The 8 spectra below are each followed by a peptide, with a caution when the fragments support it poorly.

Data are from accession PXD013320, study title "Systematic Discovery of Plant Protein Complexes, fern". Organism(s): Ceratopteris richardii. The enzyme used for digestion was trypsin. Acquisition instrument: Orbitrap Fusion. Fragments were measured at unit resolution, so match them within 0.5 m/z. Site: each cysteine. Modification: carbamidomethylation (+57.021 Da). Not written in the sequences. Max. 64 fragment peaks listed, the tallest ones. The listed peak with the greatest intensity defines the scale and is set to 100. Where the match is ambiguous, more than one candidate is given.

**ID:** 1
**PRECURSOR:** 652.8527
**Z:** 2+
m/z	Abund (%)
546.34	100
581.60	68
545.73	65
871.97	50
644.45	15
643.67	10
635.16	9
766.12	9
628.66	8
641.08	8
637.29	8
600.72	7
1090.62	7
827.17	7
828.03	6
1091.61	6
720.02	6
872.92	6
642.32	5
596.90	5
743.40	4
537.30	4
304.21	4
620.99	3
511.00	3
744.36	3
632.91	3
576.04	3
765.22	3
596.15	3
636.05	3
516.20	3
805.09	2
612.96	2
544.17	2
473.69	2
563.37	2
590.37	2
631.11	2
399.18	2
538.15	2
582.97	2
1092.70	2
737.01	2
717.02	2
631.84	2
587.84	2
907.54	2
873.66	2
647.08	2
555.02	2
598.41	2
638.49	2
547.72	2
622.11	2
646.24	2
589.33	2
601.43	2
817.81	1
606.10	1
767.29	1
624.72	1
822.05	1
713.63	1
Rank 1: ITPSYVQNAGVR (prob. 95%)
PTMs: none | Matched intensity: 20% | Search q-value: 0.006
Ion assignments:
mz,ion
516.20,y5
743.40,y7
1090.62,y10
545.73,y10++
399.18,b4
544.17,b5-H2O
643.67,prec-H2O++
1091.61,y10 iso1

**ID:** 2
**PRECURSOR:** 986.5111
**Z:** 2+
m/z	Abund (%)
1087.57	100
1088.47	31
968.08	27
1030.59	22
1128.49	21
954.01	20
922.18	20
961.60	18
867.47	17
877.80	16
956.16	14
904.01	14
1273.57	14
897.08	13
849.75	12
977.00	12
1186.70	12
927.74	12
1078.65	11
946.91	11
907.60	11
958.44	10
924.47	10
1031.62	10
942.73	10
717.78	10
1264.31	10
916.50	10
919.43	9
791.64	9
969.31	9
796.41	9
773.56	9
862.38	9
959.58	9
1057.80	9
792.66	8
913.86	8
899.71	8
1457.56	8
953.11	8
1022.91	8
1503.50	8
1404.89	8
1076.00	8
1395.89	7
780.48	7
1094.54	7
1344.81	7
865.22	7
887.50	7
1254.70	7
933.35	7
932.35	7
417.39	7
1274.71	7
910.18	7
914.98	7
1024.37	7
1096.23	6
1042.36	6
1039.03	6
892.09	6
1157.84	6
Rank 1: VTVSQLASVGPAAASGDQTGR (prob. 90%)
PTMs: none | Matched intensity: 30% | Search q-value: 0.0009 | Protein: RRM domain-containing protein (KP509_06G048900, A0A8T2UHY8)
Ion assignments:
mz,ion
862.38,y9
1030.59,y11
1087.57,y12
1186.70,y13
1273.57,y14
1344.81,y15
942.73,b10
916.50,y10-NH3
1031.62,y11 iso1
1088.47,y12 iso1
1274.71,y14 iso1

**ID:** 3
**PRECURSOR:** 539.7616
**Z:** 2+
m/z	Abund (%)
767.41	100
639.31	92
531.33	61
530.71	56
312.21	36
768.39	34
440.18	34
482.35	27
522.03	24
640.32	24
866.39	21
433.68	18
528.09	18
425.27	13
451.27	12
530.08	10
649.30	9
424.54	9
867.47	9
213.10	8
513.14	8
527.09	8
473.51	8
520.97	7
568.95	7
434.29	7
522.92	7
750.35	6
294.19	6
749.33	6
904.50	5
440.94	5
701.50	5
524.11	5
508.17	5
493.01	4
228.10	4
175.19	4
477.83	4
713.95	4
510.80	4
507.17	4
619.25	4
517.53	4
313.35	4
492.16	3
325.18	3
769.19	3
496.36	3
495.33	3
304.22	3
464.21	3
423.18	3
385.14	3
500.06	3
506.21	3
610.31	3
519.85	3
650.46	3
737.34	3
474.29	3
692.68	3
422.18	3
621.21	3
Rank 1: DPVQTSFER (prob. 99%)
PTMs: none | Matched intensity: 63% | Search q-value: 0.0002
Ion assignments:
mz,ion
175.19,y1
304.22,y2
451.27,y3
639.31,y5
767.41,y6
866.39,y7
433.68,y7++
482.35,y8++
213.10,b2
312.21,b3
440.18,b4
904.50,b8
749.33,y6-H2O
750.35,y6-NH3
294.19,b3-H2O
422.18,b4-H2O
423.18,b4-NH3
610.31,b6-H2O
530.71,prec-H2O++
640.32,y5 iso1
768.39,y6 iso1
867.47,y7 iso1

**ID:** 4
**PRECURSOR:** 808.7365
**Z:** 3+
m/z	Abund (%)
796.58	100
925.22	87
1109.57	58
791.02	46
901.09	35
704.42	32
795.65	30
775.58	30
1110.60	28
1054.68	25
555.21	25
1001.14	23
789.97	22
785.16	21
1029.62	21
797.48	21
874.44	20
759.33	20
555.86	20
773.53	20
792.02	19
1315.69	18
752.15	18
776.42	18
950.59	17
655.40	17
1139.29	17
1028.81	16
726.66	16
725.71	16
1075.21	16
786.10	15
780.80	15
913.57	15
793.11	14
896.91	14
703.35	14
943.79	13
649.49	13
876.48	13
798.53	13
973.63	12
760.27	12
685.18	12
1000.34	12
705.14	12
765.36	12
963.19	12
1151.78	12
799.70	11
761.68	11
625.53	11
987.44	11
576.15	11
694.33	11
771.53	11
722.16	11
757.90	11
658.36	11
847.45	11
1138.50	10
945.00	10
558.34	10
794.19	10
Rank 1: SLSNSSPPDTESLPNLSFYIQK (prob. 60%); or something else (prob. 40%)
Ion assignments:
mz,ion
1109.57,y9
876.48,y15++
925.22,y16++
576.15,b6
1315.69,b13
658.36,b13++
558.34,b11++ or b6-H2O
655.40,y11++ or b7-H2O
1110.60,y9 iso1

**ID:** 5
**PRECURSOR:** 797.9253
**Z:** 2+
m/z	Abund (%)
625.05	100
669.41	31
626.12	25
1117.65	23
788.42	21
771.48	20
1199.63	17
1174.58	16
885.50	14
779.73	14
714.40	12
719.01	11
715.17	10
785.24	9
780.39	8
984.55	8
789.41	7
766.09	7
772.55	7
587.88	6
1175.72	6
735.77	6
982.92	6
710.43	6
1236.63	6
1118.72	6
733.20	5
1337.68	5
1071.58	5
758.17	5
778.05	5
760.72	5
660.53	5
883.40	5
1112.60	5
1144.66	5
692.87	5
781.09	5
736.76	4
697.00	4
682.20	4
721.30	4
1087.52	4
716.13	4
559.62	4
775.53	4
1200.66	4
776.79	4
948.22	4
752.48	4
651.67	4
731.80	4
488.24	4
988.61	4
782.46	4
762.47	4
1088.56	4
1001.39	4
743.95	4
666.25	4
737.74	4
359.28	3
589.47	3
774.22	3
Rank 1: APNISQVNPADVLEK (prob. 90%)
PTMs: none | Matched intensity: 15% | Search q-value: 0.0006 | Protein: Rieske domain-containing protein (KP509_30G059000, A0A8T2R510)
Ion assignments:
mz,ion
771.48,y7
885.50,y8
984.55,y9
1112.60,y10
1199.63,y11
762.47,y14++
710.43,b7
772.55,y7 iso1
1200.66,y11 iso1

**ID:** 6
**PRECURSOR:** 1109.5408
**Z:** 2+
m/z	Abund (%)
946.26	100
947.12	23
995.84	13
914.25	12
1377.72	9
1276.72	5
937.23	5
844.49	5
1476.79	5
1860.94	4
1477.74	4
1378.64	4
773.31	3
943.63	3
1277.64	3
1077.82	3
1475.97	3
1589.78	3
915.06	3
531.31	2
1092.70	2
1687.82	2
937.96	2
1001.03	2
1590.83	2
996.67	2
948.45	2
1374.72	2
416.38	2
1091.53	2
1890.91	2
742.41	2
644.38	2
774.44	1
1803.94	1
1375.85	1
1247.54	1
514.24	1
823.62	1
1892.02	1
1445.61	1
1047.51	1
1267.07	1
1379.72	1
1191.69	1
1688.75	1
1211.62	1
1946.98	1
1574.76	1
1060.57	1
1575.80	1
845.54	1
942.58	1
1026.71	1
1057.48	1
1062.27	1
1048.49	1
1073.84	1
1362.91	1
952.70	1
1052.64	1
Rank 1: EVVPGM[Oxidation]IVTGM[Oxidation]EVAEIDGSPR (prob. 98%)
PTMs: oxidation on M6 and oxidation on M11 | Matched intensity: 64% | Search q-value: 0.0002 | Protein: Thiamine thiazole synthase, chloroplastic (THI1, A0A8T2R0D7)
Ion assignments:
mz,ion
531.31,y5
773.31,y7
844.49,y8
943.63,y9
1276.72,y12
1377.72,y13
1476.79,y14
1589.78,y15
946.26,y18++
995.84,y19++
1687.82,b16
937.23,y18-H2O++
774.44,y7 iso1
845.54,y8 iso1
1277.64,y12 iso1
1378.64,y13 iso1
1477.74,y14 iso1
1590.83,y15 iso1
1688.75,b16 iso1

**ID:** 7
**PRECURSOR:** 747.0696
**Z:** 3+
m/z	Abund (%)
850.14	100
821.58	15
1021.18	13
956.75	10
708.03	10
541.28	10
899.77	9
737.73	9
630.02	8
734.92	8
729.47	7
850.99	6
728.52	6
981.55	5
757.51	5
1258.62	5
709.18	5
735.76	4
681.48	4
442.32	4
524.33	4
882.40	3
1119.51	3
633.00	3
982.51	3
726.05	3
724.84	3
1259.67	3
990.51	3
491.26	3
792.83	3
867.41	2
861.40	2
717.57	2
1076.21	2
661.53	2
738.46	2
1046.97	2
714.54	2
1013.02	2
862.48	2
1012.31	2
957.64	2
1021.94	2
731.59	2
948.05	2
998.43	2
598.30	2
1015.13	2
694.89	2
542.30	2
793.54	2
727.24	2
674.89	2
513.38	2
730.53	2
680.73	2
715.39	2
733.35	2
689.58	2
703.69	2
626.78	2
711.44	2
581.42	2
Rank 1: VVENVGGAVPDALTTDAEVVKR (prob. 90%)
PTMs: none | Matched intensity: 54% | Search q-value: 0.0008 | Protein: Endoplasmin homolog (KP509_32G055000, A0A8T2QTH4)
Ion assignments:
mz,ion
708.03,y13++
757.51,y14++
792.83,y15++
821.58,y16++
850.14,y17++
899.77,y18++
956.75,y19++
1021.18,y20++
442.32,b4
541.28,b5
598.30,b6
524.33,b5-NH3
542.30,b5 iso1

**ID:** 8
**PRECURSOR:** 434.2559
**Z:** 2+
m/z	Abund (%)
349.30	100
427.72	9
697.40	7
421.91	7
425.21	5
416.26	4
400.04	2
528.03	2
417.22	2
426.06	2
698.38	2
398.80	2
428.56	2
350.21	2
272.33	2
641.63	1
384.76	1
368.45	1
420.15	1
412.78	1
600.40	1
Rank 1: VAPVTQPR (prob. 99%)
PTMs: none | Matched intensity: 74% | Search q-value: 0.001
Ion assignments:
mz,ion
400.04,y3
697.40,y6
349.30,y6++ or b4-H2O
425.21,prec-H2O++
698.38,y6 iso1